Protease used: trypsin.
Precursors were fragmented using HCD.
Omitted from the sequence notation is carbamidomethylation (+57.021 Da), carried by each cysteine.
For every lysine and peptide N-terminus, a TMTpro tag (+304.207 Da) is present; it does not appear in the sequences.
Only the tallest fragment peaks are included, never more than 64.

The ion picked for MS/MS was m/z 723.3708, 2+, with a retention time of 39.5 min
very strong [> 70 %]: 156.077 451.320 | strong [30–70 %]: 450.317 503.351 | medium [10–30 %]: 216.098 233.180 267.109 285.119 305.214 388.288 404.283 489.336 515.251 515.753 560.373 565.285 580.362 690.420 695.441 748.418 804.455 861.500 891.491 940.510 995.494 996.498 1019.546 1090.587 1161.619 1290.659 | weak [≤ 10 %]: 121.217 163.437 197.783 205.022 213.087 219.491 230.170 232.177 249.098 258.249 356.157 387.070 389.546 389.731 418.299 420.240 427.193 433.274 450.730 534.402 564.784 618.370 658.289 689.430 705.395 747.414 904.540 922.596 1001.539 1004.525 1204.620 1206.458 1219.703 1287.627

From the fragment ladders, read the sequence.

Precursor (2+) at m/z 723.3708: neutral mass 1444.727 Da.

y series, C-terminal residue first, counted from water plus a proton (19.018):
y1 156.077: +137.059 = H
y2 285.119: +129.042 = E
y3 356.157: +71.038 = A
y4 427.193: +71.036 = A
Between the last y ion and the whole peptide (MH+): 1018.54 = residues left unassigned

b ions read from the N-terminal end; the starting point is a proton (1.007):
b1 404.283: +403.276 = V with the terminal +304.21
b2 503.351: +99.068 = V
b3 689.430: +186.079 = W
b4 804.455: +115.025 = D
b5 891.491: +87.036 = S
b6 1019.546: +128.055 = Q
b7 1090.587: +71.041 = A
b8 1161.619: +71.032 = A
b9 1290.659: +129.040 = E
Remaining mass between the last b ion and MH+ - H2O: 137.06 = H

It matches VVWDSQAAEH, which is 1444.727 Da by calculation.

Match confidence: near certain
Ions assigned:
y1	156.077
y2	285.119
y3	356.157
y4	427.193
b1	404.283
b2	503.351
b3	689.430
b4	804.455
b5	891.491
b6	1019.546
b7	1090.587
b8	1161.619
b9	1290.659
y2-H2O	267.109
b6-H2O	1001.539
tag ion	305.214